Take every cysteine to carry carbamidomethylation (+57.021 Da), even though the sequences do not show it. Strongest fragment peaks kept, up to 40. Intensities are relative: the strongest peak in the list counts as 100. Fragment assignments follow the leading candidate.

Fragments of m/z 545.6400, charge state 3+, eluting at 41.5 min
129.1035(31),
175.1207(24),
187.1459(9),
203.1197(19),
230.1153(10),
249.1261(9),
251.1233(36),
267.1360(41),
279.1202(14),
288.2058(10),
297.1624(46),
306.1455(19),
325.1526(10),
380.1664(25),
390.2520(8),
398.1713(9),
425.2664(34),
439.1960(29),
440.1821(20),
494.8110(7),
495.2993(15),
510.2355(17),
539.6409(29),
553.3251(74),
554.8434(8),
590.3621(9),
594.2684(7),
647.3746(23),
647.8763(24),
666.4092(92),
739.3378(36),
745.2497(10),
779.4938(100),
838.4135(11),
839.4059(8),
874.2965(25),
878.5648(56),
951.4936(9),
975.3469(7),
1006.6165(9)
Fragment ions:
  175.1207 y1
  288.2058 y2
  425.2664 y3
  553.3251 y4
  666.4092 y5
  779.4938 y6
  390.2520 y6^2+
  878.5648 y7
  1006.6165 y8
  647.3746 y11^2+
  495.2993 y8-NH3^2+
  325.1526 b4-NH3
  439.1960 b5-H2O
  440.1821 b5-NH3
  510.2355 b6-H2O
  739.3378 b8-H2O
  838.4135 b9-H2O
  951.4936 b10-H2O
  539.6409 precursor-H2O^3+
  230.1153 int(TQ)
  647.8763 y11^2+ M+1
Peptide call: QGGVN(deam)ATQVLIQHLR (good, 90%); alternatively QGGVNATQ(deam)VLIQHLR (speculative, 5%)
These differ only in where the modification sits.
Elemental formula: C70H119N23O22
Monoisotopic mass: 1633.8900 Da
Intensity explained: 65%
Bond coverage: 9 of 14
Measured neutral mass: 1633.898 Da
Order not fixed by the main ion series: Q1-V4, N5-T7

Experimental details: The sample material stems from Homo sapiens. The protease here was trypsin. Precursors were fragmented using HCD.